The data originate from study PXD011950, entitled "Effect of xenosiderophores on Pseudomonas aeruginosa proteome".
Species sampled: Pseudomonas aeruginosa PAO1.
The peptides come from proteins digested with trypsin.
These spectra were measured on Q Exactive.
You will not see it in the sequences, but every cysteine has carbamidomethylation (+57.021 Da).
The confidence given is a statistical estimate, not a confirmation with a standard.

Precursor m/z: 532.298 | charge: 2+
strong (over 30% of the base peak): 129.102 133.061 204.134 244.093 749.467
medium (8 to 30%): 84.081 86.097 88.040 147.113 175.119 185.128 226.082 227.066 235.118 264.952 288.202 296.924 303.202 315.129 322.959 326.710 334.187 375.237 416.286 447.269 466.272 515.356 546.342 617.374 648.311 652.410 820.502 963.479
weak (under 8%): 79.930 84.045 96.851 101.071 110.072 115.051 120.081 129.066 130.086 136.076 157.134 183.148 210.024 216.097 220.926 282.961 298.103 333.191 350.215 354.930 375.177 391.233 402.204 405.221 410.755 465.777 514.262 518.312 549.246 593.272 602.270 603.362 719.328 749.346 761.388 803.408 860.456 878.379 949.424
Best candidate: DQAPHVLVGK
Posterior probability: 0.99
Mods: none; Elemental formula: C47H78N14O14; Theoretical neutral mass: 1062.5822 Da; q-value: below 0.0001; Protein match: Cytosol aminopeptidase (pepA, O68822); Residues: 257-266
Fragment ions: immonium Q-NH3 = 84.05; immonium K-NH3 = 84.08; immonium L/I = 86.10; a1 = 88.04; immonium Q = 101.07; immonium H = 110.07; y1-H2O = 129.10; y1-NH3 = 130.09; y1 = 147.11; y2 = 204.13; a2 = 216.10; b2-H2O = 226.08; b2-NH3 = 227.07; int(PH) = 235.12; b2 = 244.09; b3-NH3 = 298.10; y3 = 303.20; b3 = 315.13; y6++ = 326.71; int(PHV) = 334.19; y7++ = 375.24; int(APHV) = 405.22; y8++ = 410.76; y4 = 416.29; int(PHVL) = 447.27; y9-NH3++ = 466.27; y5 = 515.36; int(PHVLV) = 546.34; b5 = 549.25; int(PHVLVG) = 603.36; b6 = 648.31; y6 = 652.41; y7 = 749.47; b7 = 761.39; y8 = 820.50; b8 = 860.46